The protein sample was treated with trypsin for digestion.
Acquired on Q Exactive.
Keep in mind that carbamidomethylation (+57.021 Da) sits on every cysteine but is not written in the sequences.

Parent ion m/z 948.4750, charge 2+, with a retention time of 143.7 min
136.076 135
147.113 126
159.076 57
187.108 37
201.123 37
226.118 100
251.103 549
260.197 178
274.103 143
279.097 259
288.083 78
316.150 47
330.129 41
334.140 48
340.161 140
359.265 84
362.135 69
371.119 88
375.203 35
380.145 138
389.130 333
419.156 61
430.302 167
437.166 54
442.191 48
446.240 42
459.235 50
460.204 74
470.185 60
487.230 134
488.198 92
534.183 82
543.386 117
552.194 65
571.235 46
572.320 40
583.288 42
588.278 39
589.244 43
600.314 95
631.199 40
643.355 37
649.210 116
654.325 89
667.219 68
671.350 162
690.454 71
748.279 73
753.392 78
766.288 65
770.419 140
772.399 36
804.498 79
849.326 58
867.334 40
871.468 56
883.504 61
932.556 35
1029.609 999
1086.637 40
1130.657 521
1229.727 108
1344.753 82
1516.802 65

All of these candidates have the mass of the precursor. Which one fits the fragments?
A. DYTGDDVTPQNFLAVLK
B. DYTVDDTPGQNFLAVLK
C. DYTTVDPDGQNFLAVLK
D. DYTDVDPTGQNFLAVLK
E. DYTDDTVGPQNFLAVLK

A, namely DYTGDDVTPQNFLAVLK. Matched b and y fragment ions: 20 for A, 12 for B, 11 for C, 11 for D and 14 for E.

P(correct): 99%
Fragment assignments: y9 (1029.609), a2 (251.103), y10 (1130.657), int. TGDD (389.130), b2 (279.097), y2 (260.197), y4 (430.302), int. PQNFLA (671.350), int. TGD (274.103), int. PQN (340.161), b3 (380.145), imm(Y) (136.076), int. PQNF (487.230), y1 (147.113), y5 (543.386), b6-H2O (649.210), y11 (1229.727), int. PQ (226.118), int. PQNFL (600.314), y3 (359.265), b5-H2O (534.183), y12 (1344.753), y7 (804.498), int. GDD (288.083), b7-H2O (748.279), y6 (690.454), b3-H2O (362.135), b6 (667.219), b5 (552.194), b7 (766.288), y14 (1516.802), b4-H2O (419.156), b8-H2O (849.326), int. TG (159.076), b4 (437.166), int. DVT (316.150), int. NFLA (446.240), int. DDV (330.129), b8 (867.334), int. VT (201.123), int. NFL (375.203), y8 (932.556)